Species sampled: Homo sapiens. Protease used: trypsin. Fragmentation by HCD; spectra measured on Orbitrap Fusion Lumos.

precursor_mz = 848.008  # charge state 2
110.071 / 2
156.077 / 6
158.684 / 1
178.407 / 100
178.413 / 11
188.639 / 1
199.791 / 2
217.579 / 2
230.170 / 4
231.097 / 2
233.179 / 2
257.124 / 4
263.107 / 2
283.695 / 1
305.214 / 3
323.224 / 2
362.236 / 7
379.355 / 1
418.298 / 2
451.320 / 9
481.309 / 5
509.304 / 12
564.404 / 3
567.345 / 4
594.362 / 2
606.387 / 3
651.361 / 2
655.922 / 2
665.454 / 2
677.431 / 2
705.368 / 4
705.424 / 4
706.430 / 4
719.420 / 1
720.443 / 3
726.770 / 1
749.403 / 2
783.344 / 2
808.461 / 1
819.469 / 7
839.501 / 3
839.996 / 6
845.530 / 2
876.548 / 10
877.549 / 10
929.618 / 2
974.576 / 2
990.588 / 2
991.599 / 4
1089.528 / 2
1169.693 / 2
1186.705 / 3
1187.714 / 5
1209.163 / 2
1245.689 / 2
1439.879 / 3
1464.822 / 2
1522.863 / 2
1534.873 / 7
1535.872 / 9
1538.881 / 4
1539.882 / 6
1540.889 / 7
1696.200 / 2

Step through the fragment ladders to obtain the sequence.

For precursor m/z 848.008 and charge 2+: neutral mass 1694.001 Da.

y series, C-terminal residue first, counted from water plus a proton (19.018):
y1 451.320: +432.302 = K(+304.21)
y2 564.404: +113.084 = L/I
y3 665.454: +101.050 = T
y5 876.548: +211.094 = a mass that would fit N + P
y6 990.588: +114.040 = N
y8 1186.705: +196.117 = a mass that would fit P + V
MH+ - last y ion: 508.30 = a mass that would fit F + G, after taking off the terminal +304.21

b ions: N-terminus first, starting mass one proton (1.007):
b1 362.236: +361.229 = G with the terminal +304.21
b2 509.304: +147.068 = F
b4 705.424: +196.120 = a mass that would fit P + V
b5 819.469: +114.045 = N

These singly charged ions give only part of the sequence: (tmtpro)-GF[196.120]N[211.094]TLK(tmtpro). L = Leu or Ile.

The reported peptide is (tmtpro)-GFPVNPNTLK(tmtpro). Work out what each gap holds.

Gap 196.120 -> PV (196.121)
Gap 211.094 -> PN (211.096)
Peptide mass: 1694.001 Da (calculated).

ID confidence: very high, 99%
Assignments: {"509.304": "b(2)", "877.549": "y(5) M+1", "876.548": "y(5)", "451.320": "y(1)", "819.469": "b(5)", "362.236": "b(1)", "481.309": "a(2)", "705.424": "b(4)", "1186.705": "y(8)", "305.214": "whole tag", "564.404": "y(2)", "839.501": "prec-NH3++", "990.588": "y(6)", "665.454": "y(3)", "677.431": "a(4)", "1169.693": "y(8)-NH3"}